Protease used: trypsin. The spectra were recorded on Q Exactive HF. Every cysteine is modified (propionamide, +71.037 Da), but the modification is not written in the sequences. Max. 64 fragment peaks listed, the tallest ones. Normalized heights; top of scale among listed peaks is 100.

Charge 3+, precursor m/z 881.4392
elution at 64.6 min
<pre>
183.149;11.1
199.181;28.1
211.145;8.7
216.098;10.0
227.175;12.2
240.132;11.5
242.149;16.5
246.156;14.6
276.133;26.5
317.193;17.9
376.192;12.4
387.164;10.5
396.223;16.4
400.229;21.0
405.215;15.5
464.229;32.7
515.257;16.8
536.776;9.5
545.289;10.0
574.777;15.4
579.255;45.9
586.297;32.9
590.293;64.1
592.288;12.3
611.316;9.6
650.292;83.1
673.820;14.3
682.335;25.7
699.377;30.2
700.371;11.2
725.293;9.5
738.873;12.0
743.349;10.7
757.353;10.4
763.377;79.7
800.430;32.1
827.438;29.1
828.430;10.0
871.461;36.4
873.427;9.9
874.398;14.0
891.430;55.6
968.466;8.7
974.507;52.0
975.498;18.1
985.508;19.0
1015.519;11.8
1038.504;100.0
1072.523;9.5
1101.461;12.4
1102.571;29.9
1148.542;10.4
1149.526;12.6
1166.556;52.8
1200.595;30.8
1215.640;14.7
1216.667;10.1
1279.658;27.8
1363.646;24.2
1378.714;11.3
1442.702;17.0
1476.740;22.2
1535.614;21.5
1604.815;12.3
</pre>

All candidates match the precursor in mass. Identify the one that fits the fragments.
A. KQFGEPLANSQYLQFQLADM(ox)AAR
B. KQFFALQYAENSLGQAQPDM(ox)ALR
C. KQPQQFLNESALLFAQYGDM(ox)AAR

Answer: A, KQFGEPLANSQYLQFQLADM(ox)AAR. Matched b and y ions per candidate: 23 for A, 0 for B and 6 for C.

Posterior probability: 99%
Fragment ions: [(1038.504, "y9"), (650.292, "y6"), (763.377, "y7"), (590.293, "b5"), (891.430, "y8"), (1166.556, "y10"), (974.507, "y9-64"), (579.255, "y5"), (871.461, "b8"), (586.297, "y6-64"), (464.229, "y4"), (800.430, "b7"), (1200.595, "b11"), (699.377, "y7-64"), (827.438, "y8-64"), (1279.658, "y11"), (276.133, "int QF"), (682.335, "b12^2+"), (1363.646, "b12"), (1476.740, "b13"), (400.229, "y4-64"), (985.508, "b9"), (317.193, "y3"), (1442.702, "y12"), (515.257, "y5-64"), (242.149, "int LQ"), (396.223, "int PLAN"), (405.215, "int QYL"), (574.777, "y10-18^2+"), (1215.640, "y11-64"), (246.156, "y2"), (673.820, "b12-17^2+"), (874.398, "y8-17"), (1149.526, "y10-17"), (592.288, "b11-17^2+"), (1604.815, "b14"), (738.873, "b13^2+"), (240.132, "b2-17"), (1378.714, "y12-64"), (183.149, "int PL-28"), (1148.542, "y10-18"), (216.098, "int SQ"), (873.427, "y8-18"), (611.316, "int PLANSQ"), (536.776, "b10^2+"), (1072.523, "b10"), (968.466, "b9-17"), (211.145, "int PL")]